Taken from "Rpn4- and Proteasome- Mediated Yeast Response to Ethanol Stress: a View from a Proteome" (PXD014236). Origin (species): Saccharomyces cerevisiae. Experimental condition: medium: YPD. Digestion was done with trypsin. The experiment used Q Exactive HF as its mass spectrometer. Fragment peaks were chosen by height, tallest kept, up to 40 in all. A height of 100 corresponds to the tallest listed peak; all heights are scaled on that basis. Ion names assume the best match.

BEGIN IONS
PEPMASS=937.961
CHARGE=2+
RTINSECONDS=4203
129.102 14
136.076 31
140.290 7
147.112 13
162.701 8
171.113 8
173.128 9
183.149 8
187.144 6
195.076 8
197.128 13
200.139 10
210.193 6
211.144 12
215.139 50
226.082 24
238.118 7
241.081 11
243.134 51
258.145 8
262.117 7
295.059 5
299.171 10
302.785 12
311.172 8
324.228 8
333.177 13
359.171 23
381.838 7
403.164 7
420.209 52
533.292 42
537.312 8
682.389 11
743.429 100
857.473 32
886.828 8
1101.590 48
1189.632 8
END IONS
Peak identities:
129.102 y(1)-H2O
147.112 y(1)
183.149 internal PL-CO
211.144 internal PL
215.139 a(2)
243.134 b(2)
258.145 y(2)-H2O
262.117 internal FN
324.228 internal PLL
333.177 y(3)
359.171 internal PFN
420.209 y(4)
533.292 y(5)
682.389 internal PFNPLL
743.429 y(7)
857.473 y(8)
1101.590 y(10)
Best match: IEENSNSPFNPLLSGEK [0.99]
Molecular formula: C81H127N21O30; Explained intensity: 69%; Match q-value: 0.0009; Protein: Protein MLP1 (MLP1, Q02455); Order not fixed by the main ion series: I1-E2, E3-S7, P8-F9, P11-L12, G15-E16